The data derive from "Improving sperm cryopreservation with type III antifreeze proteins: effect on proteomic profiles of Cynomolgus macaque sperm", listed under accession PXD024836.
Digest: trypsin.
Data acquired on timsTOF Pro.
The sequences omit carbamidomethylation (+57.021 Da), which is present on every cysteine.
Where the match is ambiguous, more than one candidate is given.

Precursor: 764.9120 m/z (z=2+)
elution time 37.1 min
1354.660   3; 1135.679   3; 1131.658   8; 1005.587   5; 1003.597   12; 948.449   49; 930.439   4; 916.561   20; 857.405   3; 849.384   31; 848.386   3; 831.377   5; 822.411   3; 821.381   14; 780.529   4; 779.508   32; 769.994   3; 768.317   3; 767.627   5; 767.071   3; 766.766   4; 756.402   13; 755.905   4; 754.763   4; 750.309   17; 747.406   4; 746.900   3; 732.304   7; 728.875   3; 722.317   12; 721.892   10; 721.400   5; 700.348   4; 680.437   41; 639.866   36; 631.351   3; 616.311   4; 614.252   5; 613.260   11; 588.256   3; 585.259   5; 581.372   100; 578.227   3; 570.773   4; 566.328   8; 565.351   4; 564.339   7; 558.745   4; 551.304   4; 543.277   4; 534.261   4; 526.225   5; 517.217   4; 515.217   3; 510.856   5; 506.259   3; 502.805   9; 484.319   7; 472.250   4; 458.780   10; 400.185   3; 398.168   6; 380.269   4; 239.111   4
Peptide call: SYFQSHVVPPVLR (almost certain)
PTMs: none
Formula: C72H109N19O18
Calculated monoisotopic mass: 1527.8198 Da
Error: -6.8 ppm
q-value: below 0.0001
Residues whose order the peaks leave open: P10-R13
Matched peaks: 398.168 is b3, 458.780 is y8 2+, 484.319 is y4, 526.225 is b4, 564.339 is y5-NH3, 566.328 is y10 2+, 581.372 is y5, 585.259 is a5, 613.260 is b5, 631.351 is y11-NH3 2+, 639.866 is y11 2+, 680.437 is y6, 721.400 is y12 2+, 722.317 is a6, 732.304 is b6-H2O, 750.309 is b6, 755.905 is precursor-H2O 2+, 756.402 is precursor-NH3 2+, 779.508 is y7, 831.377 is b7-H2O, 849.384 is b7, 916.561 is y8, 930.439 is b8-H2O, 948.449 is b8, 1003.597 is y9, 1131.658 is y10